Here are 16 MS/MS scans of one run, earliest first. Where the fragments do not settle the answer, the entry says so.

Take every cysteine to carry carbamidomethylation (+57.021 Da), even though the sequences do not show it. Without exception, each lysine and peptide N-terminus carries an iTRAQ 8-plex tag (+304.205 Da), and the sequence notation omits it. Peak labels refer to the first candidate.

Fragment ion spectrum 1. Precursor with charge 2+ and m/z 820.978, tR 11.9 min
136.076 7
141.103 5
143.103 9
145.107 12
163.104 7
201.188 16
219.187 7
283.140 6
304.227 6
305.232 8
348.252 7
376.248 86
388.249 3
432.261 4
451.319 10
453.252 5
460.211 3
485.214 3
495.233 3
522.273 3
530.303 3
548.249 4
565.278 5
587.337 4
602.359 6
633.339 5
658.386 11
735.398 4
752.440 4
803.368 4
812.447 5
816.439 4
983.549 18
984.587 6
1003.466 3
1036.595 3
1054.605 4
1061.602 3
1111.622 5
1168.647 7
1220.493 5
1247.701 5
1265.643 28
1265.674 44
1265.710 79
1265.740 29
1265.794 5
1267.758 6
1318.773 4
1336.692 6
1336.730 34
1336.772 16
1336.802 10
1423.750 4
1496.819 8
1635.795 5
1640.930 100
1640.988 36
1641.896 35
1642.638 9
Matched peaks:
432.261: y4
602.359: y6 +AV
983.549: y10
1054.605: y11 +A
1111.622: y12 +G
1168.647: y13 +G
1265.710: y14 +P
376.248: b1 +A
587.337: b4 +PGG
658.386: b5 +A
1036.595: y11-H2O
1247.701: y14-H2O
348.252: a1
812.447: precursor-NH3(2+)
283.140: internal PAN
Leading candidate: APGGAPANVAVGISR
Confidence: 0.99
Monoisotopic mass: 1639.9313 Da
Explained intensity: 32%
Backbone bonds with an ion: 7 of 14

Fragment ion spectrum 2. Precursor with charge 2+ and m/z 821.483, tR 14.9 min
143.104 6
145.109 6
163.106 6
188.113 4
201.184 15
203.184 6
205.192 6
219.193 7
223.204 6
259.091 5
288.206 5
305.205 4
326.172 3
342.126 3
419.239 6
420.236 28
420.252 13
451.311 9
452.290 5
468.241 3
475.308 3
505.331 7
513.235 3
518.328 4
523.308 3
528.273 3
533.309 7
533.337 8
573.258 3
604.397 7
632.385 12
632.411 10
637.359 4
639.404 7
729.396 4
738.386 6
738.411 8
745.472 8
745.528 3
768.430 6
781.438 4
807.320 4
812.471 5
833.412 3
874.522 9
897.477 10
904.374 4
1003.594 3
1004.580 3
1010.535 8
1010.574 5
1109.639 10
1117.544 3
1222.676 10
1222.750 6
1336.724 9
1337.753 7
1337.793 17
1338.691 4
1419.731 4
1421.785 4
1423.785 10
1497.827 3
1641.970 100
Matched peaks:
451.311: y1 +K
639.404: y3 +TS
768.430: y4 +E
897.477: y5 +E
1010.574: y6 +I
1109.639: y7 +V
420.236: b1 +D
632.385: b3 +IV
745.472: b4 +I
874.522: b5 +E
505.331: a2
604.397: a3
812.471: precursor-H2O(2+)
Leading candidate: DIVIEETSK
Confidence: 0.99
Monoisotopic mass: 1640.9446 Da
Explained intensity: 25%
Backbone bonds with an ion: 7 of 8
Protein: Sucrose-phosphatase (Ahy_A02g005746, A0A445E7P4)

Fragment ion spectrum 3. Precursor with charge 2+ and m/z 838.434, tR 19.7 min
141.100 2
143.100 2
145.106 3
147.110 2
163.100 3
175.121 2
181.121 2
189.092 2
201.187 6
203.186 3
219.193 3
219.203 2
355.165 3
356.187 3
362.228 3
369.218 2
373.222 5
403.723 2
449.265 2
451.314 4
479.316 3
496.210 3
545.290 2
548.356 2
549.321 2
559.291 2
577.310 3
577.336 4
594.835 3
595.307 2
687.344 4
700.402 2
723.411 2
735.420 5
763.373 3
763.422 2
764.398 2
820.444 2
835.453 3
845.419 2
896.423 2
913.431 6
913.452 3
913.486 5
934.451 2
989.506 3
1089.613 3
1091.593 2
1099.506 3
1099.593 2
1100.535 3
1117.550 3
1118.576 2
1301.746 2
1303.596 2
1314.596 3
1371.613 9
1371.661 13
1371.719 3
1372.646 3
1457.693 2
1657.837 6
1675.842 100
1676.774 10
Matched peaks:
175.121: y1 +R
373.222: y3 +PT
559.291: y4 +W
687.344: y5 +Q
913.452: y7 +PE
1314.596: y10 +SQW
362.228: b1 +G
449.265: b2 +S
577.336: b3 +Q
989.506: b6 +WPE
1117.550: b7 +Q
356.187: y3-NH3
896.423: y7-NH3
1100.535: b7-NH3
549.321: a3
1675.842: precursor
Leading candidate: GSQWPEQWPTR
Confidence: 0.90
Monoisotopic mass: 1674.8421 Da
Explained intensity: 48%
Backbone bonds with an ion: 8 of 10
Protein: Methyltransferase (Ahy_A10g048378, A0A445B4Z9)

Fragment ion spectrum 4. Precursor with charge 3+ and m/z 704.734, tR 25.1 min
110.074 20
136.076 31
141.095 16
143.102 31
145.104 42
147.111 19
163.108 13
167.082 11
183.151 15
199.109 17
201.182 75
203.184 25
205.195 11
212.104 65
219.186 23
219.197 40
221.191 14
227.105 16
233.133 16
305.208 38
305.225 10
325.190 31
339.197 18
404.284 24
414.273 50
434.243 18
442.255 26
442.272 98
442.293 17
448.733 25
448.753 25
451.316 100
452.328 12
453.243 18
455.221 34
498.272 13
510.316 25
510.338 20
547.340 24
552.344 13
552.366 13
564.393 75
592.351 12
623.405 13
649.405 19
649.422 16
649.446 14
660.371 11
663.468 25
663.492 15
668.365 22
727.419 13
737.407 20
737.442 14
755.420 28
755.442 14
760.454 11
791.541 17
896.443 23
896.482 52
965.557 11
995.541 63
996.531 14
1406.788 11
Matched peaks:
451.316: y1 +K
552.366: y2 +T
649.422: y3 +P
404.284: b1 +V
592.351: b3 +TS
755.420: b4 +Y
965.557: b6 +PL
760.454: y4-NH3
737.407: b4-H2O
136.076: immonium Y
Leading candidate: VTSYPLQELQPTK
Confidence: 0.99
Monoisotopic mass: 2111.2088 Da
Explained intensity: 16%
Backbone bonds with an ion: 7 of 12

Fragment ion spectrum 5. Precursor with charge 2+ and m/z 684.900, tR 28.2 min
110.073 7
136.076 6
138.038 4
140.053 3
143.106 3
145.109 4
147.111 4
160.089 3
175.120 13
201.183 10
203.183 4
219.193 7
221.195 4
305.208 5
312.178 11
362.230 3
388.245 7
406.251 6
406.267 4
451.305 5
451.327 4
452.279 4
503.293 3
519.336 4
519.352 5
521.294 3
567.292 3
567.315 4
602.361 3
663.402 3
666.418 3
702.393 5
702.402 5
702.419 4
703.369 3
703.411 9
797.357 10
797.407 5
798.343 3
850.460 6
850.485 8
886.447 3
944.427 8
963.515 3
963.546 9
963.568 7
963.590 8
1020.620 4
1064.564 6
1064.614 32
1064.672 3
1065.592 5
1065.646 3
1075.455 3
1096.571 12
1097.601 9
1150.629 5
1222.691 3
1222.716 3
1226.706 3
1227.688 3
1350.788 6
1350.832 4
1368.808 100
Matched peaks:
175.120: y1 +R
503.293: y5
602.361: y6 +V
703.411: y7 +T
850.485: y8 +F
963.568: y9 +L
406.267: b1 +T
519.352: b2 +L
666.418: b3 +F
Leading candidate: TLFTVGSLAR
Confidence: 0.90
Monoisotopic mass: 1367.8080 Da
Explained intensity: 12%
Backbone bonds with an ion: 6 of 9
Protein: Protein argonaute (Ahy_A07g031552, A0A445C479)

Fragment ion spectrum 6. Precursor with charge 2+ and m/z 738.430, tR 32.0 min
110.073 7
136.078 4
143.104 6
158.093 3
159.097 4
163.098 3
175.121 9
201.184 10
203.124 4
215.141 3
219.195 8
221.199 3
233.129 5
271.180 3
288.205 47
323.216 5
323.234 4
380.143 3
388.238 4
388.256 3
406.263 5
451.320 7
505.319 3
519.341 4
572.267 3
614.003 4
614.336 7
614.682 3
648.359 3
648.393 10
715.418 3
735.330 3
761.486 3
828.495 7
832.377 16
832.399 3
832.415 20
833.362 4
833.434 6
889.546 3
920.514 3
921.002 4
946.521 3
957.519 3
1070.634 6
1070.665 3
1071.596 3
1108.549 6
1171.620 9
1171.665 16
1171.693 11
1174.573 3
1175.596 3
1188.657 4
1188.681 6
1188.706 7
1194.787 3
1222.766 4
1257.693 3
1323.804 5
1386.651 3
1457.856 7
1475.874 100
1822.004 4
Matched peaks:
175.121: y1 +R
288.205: y2 +L
715.418: y6
828.495: y7 +L
957.519: y8 +E
1070.634: y9 +L
406.263: b1 +T
519.341: b2 +L
648.393: b3 +E
761.486: b4 +L
889.546: b5 +Q
1188.681: b8 +LAD
158.093: y1-NH3
271.180: y2-NH3
1171.665: b8-NH3
Leading candidate: TLELQLADLR
Confidence: 0.99
Monoisotopic mass: 1474.8662 Da
Explained intensity: 27%
Backbone bonds with an ion: 7 of 9

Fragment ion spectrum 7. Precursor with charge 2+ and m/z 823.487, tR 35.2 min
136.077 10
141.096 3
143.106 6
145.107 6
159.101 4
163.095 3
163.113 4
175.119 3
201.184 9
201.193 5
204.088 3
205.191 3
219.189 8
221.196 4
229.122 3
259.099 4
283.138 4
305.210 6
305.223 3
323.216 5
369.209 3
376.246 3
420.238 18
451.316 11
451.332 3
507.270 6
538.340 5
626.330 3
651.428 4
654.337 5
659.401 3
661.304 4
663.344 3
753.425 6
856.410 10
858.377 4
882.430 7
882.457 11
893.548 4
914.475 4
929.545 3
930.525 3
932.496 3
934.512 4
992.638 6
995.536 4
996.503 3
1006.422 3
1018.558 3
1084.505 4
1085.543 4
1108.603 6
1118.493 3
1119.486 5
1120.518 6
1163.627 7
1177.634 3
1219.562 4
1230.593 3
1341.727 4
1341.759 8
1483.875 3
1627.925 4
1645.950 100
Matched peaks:
451.316: y1 +K
538.340: y2 +S
651.428: y3 +L
893.548: y5 +EL
992.638: y6 +V
420.238: b1 +D
507.270: b2 +S
654.337: b3 +F
882.457: b5 +VE
995.536: b6 +L
1108.603: b7 +L
1177.634: b8-H2O
1645.950: precursor
305.210: intact tag
Leading candidate: DSFVELLSK
Confidence: 0.99
Monoisotopic mass: 1644.9548 Da
Explained intensity: 46%
Backbone bonds with an ion: 8 of 8
Protein: Acetylornithine deacetylase (Ahy_B05g079769, A0A444ZAW8)

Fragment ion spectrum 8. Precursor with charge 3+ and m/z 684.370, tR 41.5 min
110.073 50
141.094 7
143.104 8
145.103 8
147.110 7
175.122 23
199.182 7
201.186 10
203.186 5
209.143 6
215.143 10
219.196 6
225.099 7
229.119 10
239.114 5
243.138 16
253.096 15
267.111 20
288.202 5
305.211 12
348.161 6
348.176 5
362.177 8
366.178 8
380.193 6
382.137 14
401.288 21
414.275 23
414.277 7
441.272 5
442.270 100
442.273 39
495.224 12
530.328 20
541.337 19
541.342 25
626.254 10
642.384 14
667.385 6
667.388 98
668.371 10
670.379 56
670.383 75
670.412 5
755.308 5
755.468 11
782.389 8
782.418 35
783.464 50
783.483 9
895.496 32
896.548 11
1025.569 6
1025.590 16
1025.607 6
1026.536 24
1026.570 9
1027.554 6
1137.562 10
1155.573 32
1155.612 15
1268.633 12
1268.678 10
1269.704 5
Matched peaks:
175.122: y1 +R
288.202: y2 +I
401.288: y3 +L
530.328: y4 +E
667.388: y5 +H
782.418: y6 +D
895.496: y7 +I
1026.536: y8 +M
1155.573: y9 +E
1268.678: y10 +I
442.273: b1 +H
541.342: b2 +V
670.383: b3 +E
783.464: b4 +I
896.548: b5 +I
1025.590: b6 +E
1269.704: b8 +MI
1137.562: y9-H2O
414.277: a1
642.384: a3
755.468: a4
229.119: internal VE
366.178: internal IDH
380.193: internal HEL
382.137: internal DHE
110.073: immonium H
305.211: intact tag
Leading candidate: HVEIIEMIDHELIR
Confidence: 0.99
Monoisotopic mass: 2050.1188 Da
Explained intensity: 58%
Backbone bonds with an ion: 13 of 13

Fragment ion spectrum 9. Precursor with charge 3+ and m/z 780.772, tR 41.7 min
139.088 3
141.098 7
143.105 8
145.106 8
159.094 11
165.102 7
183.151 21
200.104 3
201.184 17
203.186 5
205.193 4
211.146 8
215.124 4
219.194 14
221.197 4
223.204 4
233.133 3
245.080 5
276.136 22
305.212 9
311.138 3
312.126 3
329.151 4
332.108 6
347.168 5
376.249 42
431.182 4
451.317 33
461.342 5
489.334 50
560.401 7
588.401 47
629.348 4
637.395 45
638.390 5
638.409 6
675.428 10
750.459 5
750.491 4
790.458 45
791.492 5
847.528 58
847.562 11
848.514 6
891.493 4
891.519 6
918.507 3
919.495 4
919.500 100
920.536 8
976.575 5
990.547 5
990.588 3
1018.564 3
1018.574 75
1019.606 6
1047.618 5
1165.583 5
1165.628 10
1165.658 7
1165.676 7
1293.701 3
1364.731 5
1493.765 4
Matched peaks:
451.317: y1 +K
637.395: y2 +W
750.491: y3 +I
847.528: y4 +P
976.575: y5 +E
1047.618: y6 +A
376.249: b1 +A
489.334: b2 +L
588.401: b3 +V
675.428: b4 +S
790.458: b5 +D
919.500: b6 +E
1018.574: b7 +V
1165.628: b8 +F
1293.701: b9 +Q
1364.731: b10 +A
1493.765: b11 +E
461.342: a2
560.401: a3
200.104: internal QA
332.108: internal SDE
347.168: internal FQA
159.094: immonium W
305.212: intact tag
Leading candidate: ALVSDEVFQAEPIWK
Confidence: 0.99
Monoisotopic mass: 2339.2987 Da
Explained intensity: 69%
Backbone bonds with an ion: 14 of 14

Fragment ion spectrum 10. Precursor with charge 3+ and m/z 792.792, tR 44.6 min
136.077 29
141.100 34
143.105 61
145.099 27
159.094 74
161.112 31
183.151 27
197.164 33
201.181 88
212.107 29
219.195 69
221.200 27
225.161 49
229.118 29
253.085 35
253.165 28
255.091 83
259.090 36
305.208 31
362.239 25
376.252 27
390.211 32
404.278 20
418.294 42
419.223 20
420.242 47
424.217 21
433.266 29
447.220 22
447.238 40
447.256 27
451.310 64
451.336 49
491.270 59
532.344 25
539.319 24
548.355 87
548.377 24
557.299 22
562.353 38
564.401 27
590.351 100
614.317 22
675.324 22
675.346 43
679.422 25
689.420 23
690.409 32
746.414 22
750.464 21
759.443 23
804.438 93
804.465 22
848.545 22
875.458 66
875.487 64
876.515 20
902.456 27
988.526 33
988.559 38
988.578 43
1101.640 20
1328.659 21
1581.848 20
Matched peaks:
451.310: y1 +K
564.401: y2 +L
848.545: y5 +VAN
420.242: b1 +D
491.270: b2 +A
590.351: b3 +V
689.420: b4 +V
804.438: b5 +D
875.487: b6 +A
988.559: b7 +L
1101.640: b8 +L
562.353: a3
Leading candidate: DAVVDALLENPSVANLK
Confidence: 0.99
Monoisotopic mass: 2375.3521 Da
Explained intensity: 25%
Backbone bonds with an ion: 11 of 16

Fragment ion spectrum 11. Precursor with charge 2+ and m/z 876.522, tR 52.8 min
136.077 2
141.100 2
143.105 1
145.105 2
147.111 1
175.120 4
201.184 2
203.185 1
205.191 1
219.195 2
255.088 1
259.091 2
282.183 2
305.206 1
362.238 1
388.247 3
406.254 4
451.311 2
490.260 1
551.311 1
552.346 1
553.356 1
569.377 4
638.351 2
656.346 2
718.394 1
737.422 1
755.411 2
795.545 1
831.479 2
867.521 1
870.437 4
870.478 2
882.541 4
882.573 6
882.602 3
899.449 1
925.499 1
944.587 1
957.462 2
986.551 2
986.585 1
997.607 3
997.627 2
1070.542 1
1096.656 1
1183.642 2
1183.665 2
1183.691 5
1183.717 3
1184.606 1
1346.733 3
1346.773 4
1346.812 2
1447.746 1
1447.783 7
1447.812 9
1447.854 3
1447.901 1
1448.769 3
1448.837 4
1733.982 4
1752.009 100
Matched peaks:
175.120: y1 +R
569.377: y5
795.545: y7 +LL
882.573: y8 +S
997.607: y9 +D
1096.656: y10 +V
1183.717: y11 +S
1346.773: y12 +Y
406.254: b1 +T
656.346: b3 +YS
755.411: b4 +V
870.437: b5 +D
1183.642: b8 +SLL
552.346: y5-NH3
551.311: b2-H2O
638.351: b3-H2O
737.422: b4-H2O
867.521: precursor-H2O(2+)
1752.009: precursor
136.077: immonium Y
Leading candidate: TYSVDSLLPALLR
Confidence: 0.99
Monoisotopic mass: 1751.0136 Da
Explained intensity: 61%
Backbone bonds with an ion: 8 of 12

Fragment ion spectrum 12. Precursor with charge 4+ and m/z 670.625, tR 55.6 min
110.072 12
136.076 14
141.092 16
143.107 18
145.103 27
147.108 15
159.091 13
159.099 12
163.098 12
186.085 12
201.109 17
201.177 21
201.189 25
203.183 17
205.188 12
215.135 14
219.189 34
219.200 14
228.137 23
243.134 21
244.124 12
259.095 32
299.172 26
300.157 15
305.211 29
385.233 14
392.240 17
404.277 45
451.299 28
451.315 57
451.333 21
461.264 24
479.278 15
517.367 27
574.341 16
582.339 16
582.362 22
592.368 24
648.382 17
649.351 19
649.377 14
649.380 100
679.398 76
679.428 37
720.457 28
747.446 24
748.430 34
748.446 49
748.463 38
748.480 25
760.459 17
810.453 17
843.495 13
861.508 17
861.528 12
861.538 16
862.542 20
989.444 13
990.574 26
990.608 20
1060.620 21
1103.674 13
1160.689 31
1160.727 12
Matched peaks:
451.315: y1 +K
582.362: y2 +M
679.398: y3 +P
810.453: y4 +M
392.240: b1 +S
479.278: b2 +S
592.368: b3 +I
649.380: b4 +G
748.446: b5 +V
861.538: b6 +L
990.574: b7 +E
1103.674: b8 +L
1160.689: b9 +G
461.264: b2-H2O
574.341: b3-H2O
720.457: a5
299.172: internal LNA
300.157: internal ELG
305.211: intact tag
Leading candidate: SSIGVLELGILNAQGLMPMK
Confidence: 0.99
Monoisotopic mass: 2678.5324 Da
Explained intensity: 40%
Backbone bonds with an ion: 13 of 19

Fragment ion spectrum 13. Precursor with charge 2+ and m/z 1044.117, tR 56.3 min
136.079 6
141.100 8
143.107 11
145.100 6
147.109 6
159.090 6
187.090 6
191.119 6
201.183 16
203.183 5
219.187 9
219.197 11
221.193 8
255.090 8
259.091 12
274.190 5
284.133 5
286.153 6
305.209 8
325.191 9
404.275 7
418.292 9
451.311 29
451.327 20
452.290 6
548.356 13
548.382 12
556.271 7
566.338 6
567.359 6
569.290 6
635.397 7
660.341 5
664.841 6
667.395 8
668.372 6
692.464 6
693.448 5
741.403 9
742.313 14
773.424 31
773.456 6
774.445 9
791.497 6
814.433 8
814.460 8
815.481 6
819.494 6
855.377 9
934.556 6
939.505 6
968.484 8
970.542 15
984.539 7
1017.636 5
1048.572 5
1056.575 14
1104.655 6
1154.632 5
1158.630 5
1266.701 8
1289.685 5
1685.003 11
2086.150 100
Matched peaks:
451.311: y1 +K
548.356: y2 +P
635.397: y3 +S
934.556: y5 +IW
1104.655: y7 +GL
452.290: b1 +F
741.403: b4 +TGM
1266.701: b9
159.090: immonium W
305.209: intact tag
Leading candidate: FTGMIEGLIWSPK
Confidence: 0.90
Monoisotopic mass: 2086.1746 Da
Explained intensity: 15%
Backbone bonds with an ion: 8 of 12

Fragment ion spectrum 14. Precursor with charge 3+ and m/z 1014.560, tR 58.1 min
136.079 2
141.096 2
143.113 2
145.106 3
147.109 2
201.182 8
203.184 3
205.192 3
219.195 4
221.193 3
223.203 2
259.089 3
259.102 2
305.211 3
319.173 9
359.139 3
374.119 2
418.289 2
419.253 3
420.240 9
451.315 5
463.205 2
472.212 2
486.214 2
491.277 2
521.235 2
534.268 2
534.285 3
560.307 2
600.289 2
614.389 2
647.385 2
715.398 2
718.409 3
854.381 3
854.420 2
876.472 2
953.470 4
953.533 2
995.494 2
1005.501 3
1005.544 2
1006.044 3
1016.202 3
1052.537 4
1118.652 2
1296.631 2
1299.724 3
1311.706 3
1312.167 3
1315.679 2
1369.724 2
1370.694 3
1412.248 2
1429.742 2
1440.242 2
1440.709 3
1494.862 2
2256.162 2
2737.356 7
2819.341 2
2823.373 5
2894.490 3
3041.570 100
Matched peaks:
451.315: y1 +K
614.389: y2 +Y
1299.724: y8
1311.706: y20(2+)
420.240: b1 +D
491.277: b2 +A
854.420: b5 +SFE
953.470: b6 +V
1052.537: b7 +V
2256.162: b17
876.472: y12-H2O(2+)
560.307: b3-H2O
136.079: immonium Y
305.211: intact tag
Leading candidate: DASFEVVGYLVEELRDEATYK
Confidence: 0.90
Monoisotopic mass: 3040.5855 Da
Explained intensity: 16%
Backbone bonds with an ion: 9 of 20

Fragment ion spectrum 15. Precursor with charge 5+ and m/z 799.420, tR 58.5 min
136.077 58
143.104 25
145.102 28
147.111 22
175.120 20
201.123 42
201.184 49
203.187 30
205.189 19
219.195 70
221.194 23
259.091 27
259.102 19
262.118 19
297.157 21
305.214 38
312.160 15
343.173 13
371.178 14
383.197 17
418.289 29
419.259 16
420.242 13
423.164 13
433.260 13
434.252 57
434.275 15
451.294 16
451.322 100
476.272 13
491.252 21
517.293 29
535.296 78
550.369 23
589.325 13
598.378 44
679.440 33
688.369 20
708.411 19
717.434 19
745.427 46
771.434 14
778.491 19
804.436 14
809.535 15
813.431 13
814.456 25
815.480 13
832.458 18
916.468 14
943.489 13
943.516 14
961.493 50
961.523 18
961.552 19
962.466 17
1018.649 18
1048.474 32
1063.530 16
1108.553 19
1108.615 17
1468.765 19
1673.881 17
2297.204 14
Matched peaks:
451.322: y1 +K
598.378: y2 +F
2297.204: y14
434.252: b1 +E
535.296: b2 +T
745.427: b4 +PL
832.458: b5 +S
961.523: b6 +E
1108.553: b7 +F
1468.765: b10 +FNV
517.293: b2-H2O
814.456: b5-H2O
943.516: b6-H2O
717.434: a4
136.077: immonium Y
Leading candidate: ETPLSEFFNVEVTALSSYEEKEEQFK
Confidence: 0.90
Monoisotopic mass: 3992.0711 Da
Explained intensity: 34%
Backbone bonds with an ion: 10 of 25

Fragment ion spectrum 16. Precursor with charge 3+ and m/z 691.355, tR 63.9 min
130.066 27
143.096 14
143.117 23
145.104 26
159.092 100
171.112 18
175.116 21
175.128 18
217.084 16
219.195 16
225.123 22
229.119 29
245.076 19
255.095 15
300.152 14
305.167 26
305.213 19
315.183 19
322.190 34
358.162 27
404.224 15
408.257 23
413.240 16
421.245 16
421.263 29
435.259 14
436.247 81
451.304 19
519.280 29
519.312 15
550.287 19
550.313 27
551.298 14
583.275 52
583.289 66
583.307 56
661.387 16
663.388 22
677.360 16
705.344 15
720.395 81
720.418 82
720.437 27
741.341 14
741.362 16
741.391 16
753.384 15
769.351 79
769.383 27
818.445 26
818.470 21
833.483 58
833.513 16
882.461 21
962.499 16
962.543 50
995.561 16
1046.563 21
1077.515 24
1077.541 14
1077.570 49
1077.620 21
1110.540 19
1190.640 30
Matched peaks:
175.116: y1 +R
322.190: y2 +F
421.263: y3 +V
550.313: y4 +E
663.388: y5 +I
720.395: y6 +G
833.483: y7 +L
962.543: y8 +E
1077.570: y9 +D
1190.640: y10 +I
436.247: b1 +M
583.289: b2 +M(ox)
769.383: b3 +W
882.461: b4 +L
995.561: b5 +I
305.167: y2-NH3
404.224: y3-NH3
408.257: a1
741.362: a3
358.162: internal IDE
413.240: internal ELGI
159.092: immonium W
305.213: intact tag
Leading candidate: MM(ox)WLIDELGIEVFR
Confidence: 0.55
Next best: M(ox)MWLIDELGIEVFR (0.45)
Same sequence; the site is what is uncertain.

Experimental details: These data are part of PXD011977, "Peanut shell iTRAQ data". The sample derives from Arachis hypogaea. Proteins were digested with trypsin. Source instrument: TripleTOF 5600.